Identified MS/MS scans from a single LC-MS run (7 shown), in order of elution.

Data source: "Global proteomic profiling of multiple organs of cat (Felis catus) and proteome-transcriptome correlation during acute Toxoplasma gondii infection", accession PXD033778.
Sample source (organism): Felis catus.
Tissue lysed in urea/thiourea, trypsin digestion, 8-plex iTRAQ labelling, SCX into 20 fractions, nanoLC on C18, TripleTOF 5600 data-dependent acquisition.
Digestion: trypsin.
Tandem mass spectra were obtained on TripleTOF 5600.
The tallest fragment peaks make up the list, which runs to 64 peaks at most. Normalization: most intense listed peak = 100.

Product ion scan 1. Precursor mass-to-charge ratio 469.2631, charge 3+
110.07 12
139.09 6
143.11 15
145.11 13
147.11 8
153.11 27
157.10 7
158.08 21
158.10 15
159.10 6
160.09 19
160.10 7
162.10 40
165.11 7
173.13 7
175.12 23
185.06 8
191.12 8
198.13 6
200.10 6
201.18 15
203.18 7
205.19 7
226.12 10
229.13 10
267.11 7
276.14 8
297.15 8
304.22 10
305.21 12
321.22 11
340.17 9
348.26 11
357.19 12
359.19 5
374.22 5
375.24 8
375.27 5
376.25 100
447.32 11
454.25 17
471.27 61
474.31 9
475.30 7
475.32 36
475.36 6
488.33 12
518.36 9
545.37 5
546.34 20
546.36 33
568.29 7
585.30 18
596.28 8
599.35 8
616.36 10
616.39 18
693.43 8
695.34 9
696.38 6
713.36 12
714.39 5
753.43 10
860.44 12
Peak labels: y1 +R = 175.12; y3 +QA = 374.22; y4 +P = 471.27; y5 +N = 585.30; y6 +Q = 713.36; y6^2 = 357.19; y7 +F = 860.44; b1 +(itraq8)-A = 376.25; b2 +V = 475.32; b3 +A = 546.36; b4 +F = 693.43; y2-NH3 = 229.13; y4-NH3 = 454.25; y5-NH3 = 568.29; a1 = 348.26; a2 = 447.32; a3 = 518.36; int(QA) = 200.10; int(PQ) = 226.12; int(PQA) = 297.15
Proposed sequence: (itraq8)-AVAFQNPQAR (near certain)
Mods: an iTRAQ 8-plex tag on the N-terminus
Calculated mass: 1404.7781 Da
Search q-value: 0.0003

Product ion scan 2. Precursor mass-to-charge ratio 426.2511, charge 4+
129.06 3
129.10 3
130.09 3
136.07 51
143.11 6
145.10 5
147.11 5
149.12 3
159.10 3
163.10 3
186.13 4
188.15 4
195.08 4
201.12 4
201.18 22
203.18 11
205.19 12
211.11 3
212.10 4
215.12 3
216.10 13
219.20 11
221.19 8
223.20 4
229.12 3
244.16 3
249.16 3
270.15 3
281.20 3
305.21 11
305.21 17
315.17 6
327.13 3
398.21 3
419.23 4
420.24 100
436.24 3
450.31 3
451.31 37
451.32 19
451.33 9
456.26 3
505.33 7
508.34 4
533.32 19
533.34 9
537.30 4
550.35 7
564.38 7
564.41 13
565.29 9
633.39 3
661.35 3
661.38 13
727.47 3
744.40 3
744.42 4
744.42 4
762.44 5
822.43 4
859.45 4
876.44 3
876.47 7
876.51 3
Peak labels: y1 +K(itraq8) = 451.32; y2 +I = 564.41; y3 +Y = 727.47; b1 +(itraq8)-D = 420.24; b2 +I = 533.32; b3 +Q = 661.38; b4 +T = 762.44; b5 +N = 876.47; b4-H2O = 744.42; b5-NH3 = 859.45; a2 = 505.33; a3 = 633.39; int(TN) = 216.10; int(TNV) = 315.17; Imm-Y = 136.07; tag ion = 305.21
Proposed sequence: (itraq8)-DIQTNVYIK(itraq8) (near certain)
Mods: an iTRAQ 8-plex tag on the N-terminus and an iTRAQ 8-plex tag on K9
Calculated mass: 1700.9922 Da
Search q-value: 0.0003

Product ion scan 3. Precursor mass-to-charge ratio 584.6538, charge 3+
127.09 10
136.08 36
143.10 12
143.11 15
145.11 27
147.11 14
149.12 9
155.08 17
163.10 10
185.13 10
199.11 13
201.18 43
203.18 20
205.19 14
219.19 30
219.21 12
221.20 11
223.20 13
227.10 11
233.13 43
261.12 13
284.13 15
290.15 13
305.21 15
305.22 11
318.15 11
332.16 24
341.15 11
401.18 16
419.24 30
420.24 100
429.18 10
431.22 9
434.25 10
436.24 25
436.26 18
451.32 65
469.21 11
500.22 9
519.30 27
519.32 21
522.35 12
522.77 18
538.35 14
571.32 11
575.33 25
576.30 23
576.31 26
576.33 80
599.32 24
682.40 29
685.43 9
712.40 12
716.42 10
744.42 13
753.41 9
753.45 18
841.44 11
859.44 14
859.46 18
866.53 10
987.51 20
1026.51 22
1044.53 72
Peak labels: y1 +K(itraq8) = 451.32; y2 +A = 522.35; y3 +Y = 685.43; b1 +(itraq8)-M = 436.26; b2 +Y = 599.32; b3 +L = 712.40; b4 +E = 841.44; a2 = 571.32; Imm-Y = 136.08
Proposed sequence: (itraq8)-MYLEPEYAK(itraq8) (very likely)
Mods: an iTRAQ 8-plex tag on the N-terminus and an iTRAQ 8-plex tag on K9
Calculated mass: 1750.9425 Da
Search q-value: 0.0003

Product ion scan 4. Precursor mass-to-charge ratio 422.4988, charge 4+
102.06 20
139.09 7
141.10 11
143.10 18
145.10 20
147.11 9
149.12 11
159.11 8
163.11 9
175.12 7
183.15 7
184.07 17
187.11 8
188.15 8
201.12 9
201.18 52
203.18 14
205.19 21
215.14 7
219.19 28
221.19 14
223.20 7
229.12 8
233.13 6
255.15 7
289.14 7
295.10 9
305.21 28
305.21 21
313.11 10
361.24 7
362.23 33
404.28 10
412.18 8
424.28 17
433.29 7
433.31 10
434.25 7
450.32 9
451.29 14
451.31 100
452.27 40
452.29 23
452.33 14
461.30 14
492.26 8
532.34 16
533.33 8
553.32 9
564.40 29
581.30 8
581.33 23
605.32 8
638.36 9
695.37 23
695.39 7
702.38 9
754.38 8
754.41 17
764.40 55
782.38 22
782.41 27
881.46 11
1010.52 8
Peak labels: y1 +K(itraq8) = 451.31; y2 +L = 564.40; b1 +(itraq8)-F = 452.29; b2 +E = 581.33; b3 +G = 638.36; b4 +G = 695.37; b5 +S = 782.41; b6 +V = 881.46; b7 +E = 1010.52; y1-H2O = 433.31; b5-H2O = 764.40; a1 = 424.28; a2 = 553.32; a5 = 754.41; Imm-E = 102.06
Proposed sequence: (itraq8)-FEGGSVELLK(itraq8) (near certain)
Mods: an iTRAQ 8-plex tag on the N-terminus and an iTRAQ 8-plex tag on K10
Calculated mass: 1685.9813 Da
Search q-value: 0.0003

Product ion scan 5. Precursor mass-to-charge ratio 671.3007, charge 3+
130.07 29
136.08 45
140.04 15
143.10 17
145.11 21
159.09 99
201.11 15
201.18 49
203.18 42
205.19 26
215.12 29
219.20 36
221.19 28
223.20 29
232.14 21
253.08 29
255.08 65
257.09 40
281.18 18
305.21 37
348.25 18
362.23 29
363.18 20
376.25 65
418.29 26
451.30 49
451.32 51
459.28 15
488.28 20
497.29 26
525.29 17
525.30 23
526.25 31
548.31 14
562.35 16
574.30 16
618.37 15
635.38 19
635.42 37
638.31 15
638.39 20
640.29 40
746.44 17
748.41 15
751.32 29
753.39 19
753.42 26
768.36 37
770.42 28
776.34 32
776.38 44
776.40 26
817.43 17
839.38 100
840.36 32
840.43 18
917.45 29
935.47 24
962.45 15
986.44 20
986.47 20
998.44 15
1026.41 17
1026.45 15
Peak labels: y2 +GR = 232.14; y3 +M = 363.18; y4 +Y = 526.25; y5 +N = 640.29; y6 +Q = 768.36; y7 +A = 839.38; y8 +F = 986.44; b1 +(itraq8)-A = 376.25; b3 +M(ox)D = 638.31; b5 +SD = 840.36; b6 +W = 1026.45; y6-NH3 = 751.32; b5-CH4SO = 776.38; b6-CH4SO = 962.45; a1 = 348.25; Imm-Y = 136.08; Imm-W = 159.09; tag ion = 305.21
Proposed sequence: (itraq8)-AM(ox)DSDWFAQNYMGR (near certain)
Mods: an iTRAQ 8-plex tag on the N-terminus and oxidation on M2
Calculated mass: 2010.8871 Da
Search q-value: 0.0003

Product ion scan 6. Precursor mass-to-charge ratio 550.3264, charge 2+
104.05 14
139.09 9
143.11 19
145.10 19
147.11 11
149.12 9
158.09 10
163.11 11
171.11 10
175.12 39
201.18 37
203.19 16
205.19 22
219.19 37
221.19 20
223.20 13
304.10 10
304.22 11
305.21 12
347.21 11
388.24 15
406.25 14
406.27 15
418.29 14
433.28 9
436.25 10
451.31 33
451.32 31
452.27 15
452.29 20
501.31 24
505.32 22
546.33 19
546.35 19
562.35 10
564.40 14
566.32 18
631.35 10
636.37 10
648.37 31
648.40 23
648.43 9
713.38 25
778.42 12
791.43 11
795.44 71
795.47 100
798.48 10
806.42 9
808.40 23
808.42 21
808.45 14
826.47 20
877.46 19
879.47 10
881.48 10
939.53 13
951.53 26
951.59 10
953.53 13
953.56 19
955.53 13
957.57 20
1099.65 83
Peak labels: y1 +R = 175.12; y5 = 501.31; y6 +F = 648.37; b1 +(itraq8)-F = 452.29; b4 +FGG = 713.38; b5 +L = 826.47; y1-NH3 = 158.09; y6-NH3 = 631.35; b5-H2O = 808.45; precursor = 1099.65; tag ion = 305.21
Proposed sequence: (itraq8)-FFGGLVR (very likely)
Mods: an iTRAQ 8-plex tag on the N-terminus
Calculated mass: 1098.6493 Da
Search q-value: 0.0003

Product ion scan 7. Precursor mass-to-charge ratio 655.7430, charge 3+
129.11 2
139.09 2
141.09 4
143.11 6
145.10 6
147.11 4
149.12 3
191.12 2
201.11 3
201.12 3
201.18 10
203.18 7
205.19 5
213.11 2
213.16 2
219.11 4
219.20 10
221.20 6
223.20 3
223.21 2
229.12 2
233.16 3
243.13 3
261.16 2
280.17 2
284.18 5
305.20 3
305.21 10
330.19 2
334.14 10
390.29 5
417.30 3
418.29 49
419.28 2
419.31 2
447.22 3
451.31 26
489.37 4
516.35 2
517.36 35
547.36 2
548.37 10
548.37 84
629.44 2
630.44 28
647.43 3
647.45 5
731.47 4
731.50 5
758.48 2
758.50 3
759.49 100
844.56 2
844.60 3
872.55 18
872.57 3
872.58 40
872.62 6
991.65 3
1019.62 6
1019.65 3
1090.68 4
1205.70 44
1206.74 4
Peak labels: y1 +K(itraq8) = 451.31; y2 +P = 548.37; y3 +V = 647.45; y8 = 1206.74; b1 +(itraq8)-I = 418.29; b2 +V = 517.36; b3 +L = 630.44; b4 +E = 759.49; b5 +L = 872.58; b6 +F = 1019.65; b7 +A = 1090.68; b8 +D = 1205.70; a1 = 390.29; a2 = 489.37; a4 = 731.50; a6 = 991.65; int(FA-CO) = 191.12; int(VL) = 213.16; int(FA) = 219.11; int(LF-CO) = 233.16; int(LE) = 243.13; int(LF) = 261.16; int(FAD) = 334.14; int(LFAD) = 447.22; tag ion = 305.21
Proposed sequence: (itraq8)-IVLELFADIVPK(itraq8) (near certain)
Mods: an iTRAQ 8-plex tag on the N-terminus and an iTRAQ 8-plex tag on K12
Calculated mass: 1964.2172 Da
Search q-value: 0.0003